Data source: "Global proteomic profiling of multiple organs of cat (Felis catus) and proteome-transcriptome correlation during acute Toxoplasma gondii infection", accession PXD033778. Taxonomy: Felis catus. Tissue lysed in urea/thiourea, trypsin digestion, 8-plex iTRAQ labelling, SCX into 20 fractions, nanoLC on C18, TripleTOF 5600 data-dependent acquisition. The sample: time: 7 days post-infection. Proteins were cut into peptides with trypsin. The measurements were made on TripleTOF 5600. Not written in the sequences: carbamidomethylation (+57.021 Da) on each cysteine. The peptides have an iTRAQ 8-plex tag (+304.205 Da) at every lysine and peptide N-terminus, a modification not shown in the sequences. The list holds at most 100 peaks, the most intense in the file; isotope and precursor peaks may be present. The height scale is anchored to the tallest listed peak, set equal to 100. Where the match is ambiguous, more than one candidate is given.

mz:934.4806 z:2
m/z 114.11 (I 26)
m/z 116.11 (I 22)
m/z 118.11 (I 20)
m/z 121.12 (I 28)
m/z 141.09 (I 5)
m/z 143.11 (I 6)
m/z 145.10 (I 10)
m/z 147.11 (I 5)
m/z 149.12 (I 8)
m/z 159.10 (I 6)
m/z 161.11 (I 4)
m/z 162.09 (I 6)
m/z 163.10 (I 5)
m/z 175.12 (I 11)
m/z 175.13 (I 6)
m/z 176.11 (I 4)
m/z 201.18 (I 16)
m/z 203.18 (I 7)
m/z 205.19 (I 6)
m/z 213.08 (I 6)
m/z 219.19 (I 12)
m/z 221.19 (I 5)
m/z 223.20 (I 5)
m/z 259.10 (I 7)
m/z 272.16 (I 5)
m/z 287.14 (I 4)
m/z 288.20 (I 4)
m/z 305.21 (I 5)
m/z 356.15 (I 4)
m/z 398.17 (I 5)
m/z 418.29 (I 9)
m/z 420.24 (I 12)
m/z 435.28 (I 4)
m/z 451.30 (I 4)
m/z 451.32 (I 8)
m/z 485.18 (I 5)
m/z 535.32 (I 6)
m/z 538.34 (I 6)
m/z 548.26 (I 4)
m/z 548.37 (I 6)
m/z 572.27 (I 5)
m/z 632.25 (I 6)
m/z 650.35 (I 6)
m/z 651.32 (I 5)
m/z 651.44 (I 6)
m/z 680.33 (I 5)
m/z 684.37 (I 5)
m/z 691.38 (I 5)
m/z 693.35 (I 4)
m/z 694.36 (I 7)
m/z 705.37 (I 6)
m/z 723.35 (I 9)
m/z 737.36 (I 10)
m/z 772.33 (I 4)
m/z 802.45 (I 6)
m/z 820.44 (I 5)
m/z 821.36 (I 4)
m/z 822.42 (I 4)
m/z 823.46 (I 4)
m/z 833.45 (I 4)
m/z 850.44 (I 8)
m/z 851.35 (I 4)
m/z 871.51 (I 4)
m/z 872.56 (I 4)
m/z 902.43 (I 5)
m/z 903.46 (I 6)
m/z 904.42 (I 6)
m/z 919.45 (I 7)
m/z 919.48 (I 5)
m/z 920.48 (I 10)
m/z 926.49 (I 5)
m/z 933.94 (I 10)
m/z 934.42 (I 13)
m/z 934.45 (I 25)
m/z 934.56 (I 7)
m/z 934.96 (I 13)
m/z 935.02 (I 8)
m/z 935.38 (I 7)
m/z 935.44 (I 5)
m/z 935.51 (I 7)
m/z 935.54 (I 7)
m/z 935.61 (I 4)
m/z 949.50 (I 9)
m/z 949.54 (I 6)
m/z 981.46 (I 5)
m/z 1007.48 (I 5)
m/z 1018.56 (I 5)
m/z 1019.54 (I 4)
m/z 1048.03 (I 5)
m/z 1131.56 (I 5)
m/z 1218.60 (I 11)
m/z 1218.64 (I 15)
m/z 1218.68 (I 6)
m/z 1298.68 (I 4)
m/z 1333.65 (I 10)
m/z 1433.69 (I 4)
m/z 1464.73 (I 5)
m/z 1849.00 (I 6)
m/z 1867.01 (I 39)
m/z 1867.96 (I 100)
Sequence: TEDSLVPEEEFLR (90%)
Modifications: only the fixed ones | Molecular formula: C75[13C]7H130N19[15N]O29 | Precursor error: -2.7 ppm | Protein: Splicing factor 3a subunit 1 (SF3A1, A0ABI7YLY1) | Neutral mass: 1866.947 Da | Stretches of unproven order: T1-E2, P7-E8
Fragment assignments:
tag reporter	114.11
tag reporter	116.11
tag reporter	118.11
tag reporter	121.12
y1	175.12
y2	288.20
y5	693.35
y12-NH3(2+)	723.35
b4	737.36
b5	850.44
y7-NH3	902.43
y7	919.45
b6	949.50
y10	1218.64
y11	1333.65
b10	1433.69
prec	1867.96